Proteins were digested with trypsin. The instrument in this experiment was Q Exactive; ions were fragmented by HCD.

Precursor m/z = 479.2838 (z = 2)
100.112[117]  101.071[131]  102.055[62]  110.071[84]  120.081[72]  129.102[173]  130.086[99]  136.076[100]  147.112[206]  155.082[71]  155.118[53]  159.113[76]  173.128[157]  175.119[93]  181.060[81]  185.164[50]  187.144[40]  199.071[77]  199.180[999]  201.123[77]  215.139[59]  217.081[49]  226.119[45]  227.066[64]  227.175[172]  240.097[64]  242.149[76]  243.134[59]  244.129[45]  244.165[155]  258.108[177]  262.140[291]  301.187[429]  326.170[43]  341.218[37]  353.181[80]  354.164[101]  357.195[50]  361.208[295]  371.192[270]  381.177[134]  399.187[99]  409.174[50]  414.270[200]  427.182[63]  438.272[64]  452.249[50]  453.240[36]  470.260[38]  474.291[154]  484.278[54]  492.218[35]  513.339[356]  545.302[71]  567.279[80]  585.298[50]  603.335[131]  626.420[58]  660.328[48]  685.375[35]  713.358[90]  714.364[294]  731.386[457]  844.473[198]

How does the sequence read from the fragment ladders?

Precursor record: m/z 479.2838 | charge 2+ | neutral mass 956.553 Da.

y fragments, read from the C-terminus, starting with one water and one proton (19.018):
y1 147.112: +128.094 = K
y2 262.140: +115.028 = D
y3 361.208: +99.068 = V
y4 474.291: +113.083 = L/I
y5 603.335: +129.044 = E
y6 731.386: +128.051 = Q
y7 844.473: +113.087 = L/I
MH+ minus the last y ion: 113.09 = L/I

Series: b; read from: N-terminus; start: a proton (1.007):
b2 227.175: +226.168 = tentatively L/I + L/I
b4 484.278: +257.103 = a gap consistent with A + W, or E + Q

The assignment is IIQEIVDK, and calculation gives its mass as 956.554 Da. These steps cannot tell L from I.

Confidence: high
Fragment matches: {"147.112": "y1 +K", "262.140": "y2 +D", "361.208": "y3 +V", "474.291": "y4 +I", "603.335": "y5 +E", "731.386": "y6 +Q", "844.473": "y7 +I", "227.175": "b2 +II", "484.278": "b4 +QE", "129.102": "y1-H2O", "130.086": "y1-NH3", "244.129": "y2-H2O", "714.364": "y6-NH3", "357.195": "y6-H2O++", "199.180": "a2", "215.139": "int. EI-CO", "240.097": "int. QE-H2O", "242.149": "int. IQ", "243.134": "int. EI", "258.108": "int. QE", "353.181": "int. IQE-H2O", "371.192": "int. IQE", "470.260": "int. QEIV", "101.071": "Q immonium", "102.055": "E immonium"}